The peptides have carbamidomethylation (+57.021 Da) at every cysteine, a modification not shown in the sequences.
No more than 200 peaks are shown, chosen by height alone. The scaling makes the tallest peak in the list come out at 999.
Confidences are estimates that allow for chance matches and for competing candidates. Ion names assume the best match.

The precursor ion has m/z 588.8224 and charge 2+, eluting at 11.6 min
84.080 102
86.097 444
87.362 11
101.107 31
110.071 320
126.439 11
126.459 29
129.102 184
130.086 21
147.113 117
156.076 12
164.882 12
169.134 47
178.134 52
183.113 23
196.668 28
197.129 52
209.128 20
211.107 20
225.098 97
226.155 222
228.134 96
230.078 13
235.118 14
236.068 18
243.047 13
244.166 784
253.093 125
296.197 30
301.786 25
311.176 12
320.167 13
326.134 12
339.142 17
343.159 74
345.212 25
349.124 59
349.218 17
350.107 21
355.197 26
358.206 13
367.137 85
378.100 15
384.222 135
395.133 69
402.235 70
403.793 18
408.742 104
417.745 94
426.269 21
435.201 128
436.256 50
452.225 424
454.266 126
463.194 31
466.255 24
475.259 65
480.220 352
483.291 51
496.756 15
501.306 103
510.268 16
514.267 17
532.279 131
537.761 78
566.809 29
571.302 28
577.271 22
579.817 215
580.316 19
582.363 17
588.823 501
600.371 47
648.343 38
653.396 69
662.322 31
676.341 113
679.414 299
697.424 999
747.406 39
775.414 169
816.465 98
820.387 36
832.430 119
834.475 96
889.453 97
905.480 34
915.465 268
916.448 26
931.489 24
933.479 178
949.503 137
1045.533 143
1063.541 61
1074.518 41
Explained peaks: 84.080 = imm K-NH3; 86.097 = imm L/I; 101.107 = imm K; 110.071 = imm H; 129.102 = y1-H2O; 130.086 = y1-NH3; 147.113 = y1; 169.134 = internal PV-CO; 197.129 = internal PV; 211.107 = b2-NH3; 225.098 = internal DH-CO; 226.155 = y2-H2O; 228.134 = b2; 230.078 = internal ND; 235.118 = internal HP; 244.166 = y2; 253.093 = internal DH; 296.197 = internal PVV; 326.134 = b3-NH3; 343.159 = b3; 345.212 = y3; 349.218 = y7 2+; 355.197 = internal VGTP; 367.137 = internal NDH; 384.222 = y4-H2O; 402.235 = y4; 408.742 = y8-H2O 2+; 417.745 = y8 2+; 452.225 = a4; 454.266 = internal PVVGT; 463.194 = b4-NH3; 466.255 = y9-H2O 2+; 475.259 = y9 2+; 480.220 = b4; 483.291 = y5-H2O; 501.306 = y5; 532.279 = y10 2+; 577.271 = b5; 579.817 = p-H2O 2+; 580.316 = p-H2O 2+ M+1; 582.363 = y6-H2O; 588.823 = p 2+; 600.371 = y6; 648.343 = a6; 676.341 = b6; 679.414 = y7-H2O; 697.424 = y7; 775.414 = b7; 816.465 = y8-H2O; 832.430 = b8; 834.475 = y8; 905.480 = a9; 915.465 = b9-H2O; 916.448 = b9-NH3; 933.479 = b9; 949.503 = y9; 1045.533 = y10-H2O
Match: INDHPVVGTPK
Posterior probability: 0.99
Next best: none close
Bonds covered: 10 of 10
Observed mass: 1175.630 Da
Cleavage: one end was not made by the enzyme
Order not fixed by the main ion series: none

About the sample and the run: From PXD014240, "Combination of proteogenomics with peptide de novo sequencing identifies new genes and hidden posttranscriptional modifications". Source species: Sordaria macrospora. Sample details: strain: R19027 (wild type); genotype: wild type; genome: PRJNA391581; material: mycelium; time: 7 days; medium: BMM liquid medium; method: trypsin digestion, pH 8. The proteins had been digested by trypsin.